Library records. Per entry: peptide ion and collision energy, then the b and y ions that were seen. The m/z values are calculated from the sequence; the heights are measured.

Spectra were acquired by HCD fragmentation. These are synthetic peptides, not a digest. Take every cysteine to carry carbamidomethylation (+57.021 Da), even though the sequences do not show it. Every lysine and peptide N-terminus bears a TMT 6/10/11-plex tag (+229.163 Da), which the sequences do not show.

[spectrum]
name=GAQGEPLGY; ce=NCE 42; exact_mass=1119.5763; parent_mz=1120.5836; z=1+
182.081	7 y1;
239.103	6 y2;
287.192	78 b1;
352.187	2 y3;
358.229	86 b2;
449.239	4 y4;
486.287	100 b3;
543.309	78 b4;
672.351	34 b5;
769.404	11 b6

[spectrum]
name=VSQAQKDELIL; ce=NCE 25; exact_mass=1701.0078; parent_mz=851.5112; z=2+
329.239	10 b1;
416.271	3 b2;
544.329	3 b3;
550.845	4 b6 2+;
608.359	35 b7 2+;
615.366	3 b4;
672.880	21 b8 2+;
729.422	49 b9 2+;
743.425	2 b5;
785.964	100 b10 2+;
959.597	2 y6;
1087.656	2 y7;
1158.693	2 y8;
1286.752	1 y9;
1373.784	6 y10

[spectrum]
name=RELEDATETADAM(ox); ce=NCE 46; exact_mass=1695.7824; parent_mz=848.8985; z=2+
166.053	100 y1;
237.090	19 y2;
386.271	16 b1;
472.256	20 b6 2+;
515.314	8 b2;
522.780	25 b7 2+;
587.301	22 b8 2+;
628.398	8 b3;
757.441	15 b4;
872.468	58 b5;
943.505	11 b6;
1044.552	8 b7;
1173.595	9 b8

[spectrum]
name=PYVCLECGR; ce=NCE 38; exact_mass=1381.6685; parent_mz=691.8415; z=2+
175.119	82 y1;
232.140	19 y2;
327.223	5 b1;
392.171	84 y3;
490.286	67 b2;
521.214	12 y4;
589.355	100 b3;
634.298	17 y5;
749.385	63 b4;
794.328	44 y6;
862.469	31 b5;
893.397	31 y7;
991.512	48 b6;
1056.460	21 y8;
1151.543	6 b7

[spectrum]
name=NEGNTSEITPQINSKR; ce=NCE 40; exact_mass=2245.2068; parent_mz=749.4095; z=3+
175.119	37 y1;
266.692	2 y2 2+;
310.208	2 y3 2+;
344.213	30 b1;
367.230	3 y4 2+;
423.772	3 y5 2+;
473.256	27 b2;
487.801	2 y6 2+;
530.277	17 b3;
532.377	2 y2;
536.327	56 y7 2+;
586.851	15 y8 2+;
619.409	6 y3;
643.393	12 y9 2+;
644.320	33 b4;
733.452	16 y4;
745.368	24 b5;
751.430	5 y11 2+;
801.954	4 y12 2+;
832.400	29 b6;
846.536	11 y5;
858.976	3 y13 2+;
887.486	9 y14 2+;
952.008	3 y15 2+;
961.442	97 b7;
974.594	9 y6;
1036.555	16 b15 2+;
1071.647	100 y7;
1074.526	22 b8;
1172.695	27 y8;
1175.574	17 b9;
1285.779	12 y9;
1400.686	3 b11;
1414.822	5 y10;
1501.854	5 y11;
1602.901	3 y12